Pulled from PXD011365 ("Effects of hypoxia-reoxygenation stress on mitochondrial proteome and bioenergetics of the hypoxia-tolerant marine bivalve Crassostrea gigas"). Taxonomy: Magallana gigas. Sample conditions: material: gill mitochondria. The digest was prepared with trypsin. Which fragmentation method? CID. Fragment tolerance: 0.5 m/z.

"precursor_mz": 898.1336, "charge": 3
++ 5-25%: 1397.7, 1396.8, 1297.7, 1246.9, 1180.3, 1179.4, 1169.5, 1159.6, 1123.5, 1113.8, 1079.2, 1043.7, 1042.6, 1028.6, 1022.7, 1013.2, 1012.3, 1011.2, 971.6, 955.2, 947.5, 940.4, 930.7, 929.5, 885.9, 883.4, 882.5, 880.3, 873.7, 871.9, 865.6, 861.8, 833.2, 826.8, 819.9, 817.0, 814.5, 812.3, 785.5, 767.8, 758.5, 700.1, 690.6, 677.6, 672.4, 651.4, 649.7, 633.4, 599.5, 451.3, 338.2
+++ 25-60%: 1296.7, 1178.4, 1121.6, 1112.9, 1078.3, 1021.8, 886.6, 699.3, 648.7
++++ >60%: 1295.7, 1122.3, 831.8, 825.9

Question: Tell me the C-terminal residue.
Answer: K (lysine).

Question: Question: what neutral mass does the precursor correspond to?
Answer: It is 2691.379 Da, since (m/z − 1.00728) × 3 gives that value.

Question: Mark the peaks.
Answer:
m/z 672.4: y6
m/z 785.5: y7 +L
m/z 971.6: y9 +AD
m/z 1042.6: y10 +A
m/z 1295.7: y13 +PGV
m/z 1396.8: y14 +T
m/z 833.2: y16^2 +MH
m/z 940.4: y18^2 +DV
m/z 1021.8: y19^2 +Y
m/z 1078.3: y20^2 +L
m/z 1121.6: y21^2 +S
m/z 1178.4: y22^2 +L
m/z 1246.9: y23^2 +H
m/z 831.8: y23^3
m/z 338.2: b3 +VTH
m/z 451.3: b4 +L
m/z 651.4: b6 +SL
m/z 814.5: b7 +Y
m/z 929.5: b8 +D
m/z 1028.6: b9 +V
m/z 1159.6: b10 +M
m/z 1397.7: b12 +HT
m/z 825.9: b15^2 +PGV
m/z 1011.2: b19^2
m/z 758.5: y15-H2O^2
m/z 633.4: b6-H2O
m/z 817.0: b15-H2O^2
m/z 690.6: b12-H2O^2 or y14-NH3^2
m/z 699.3: b12^2 or y14^2
m/z 882.5: y17^2 or y8-H2O
m/z 1043.7: y10 iso1

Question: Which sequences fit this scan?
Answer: VTHLSLYDVMHTPGVAADLSHISTK, 99%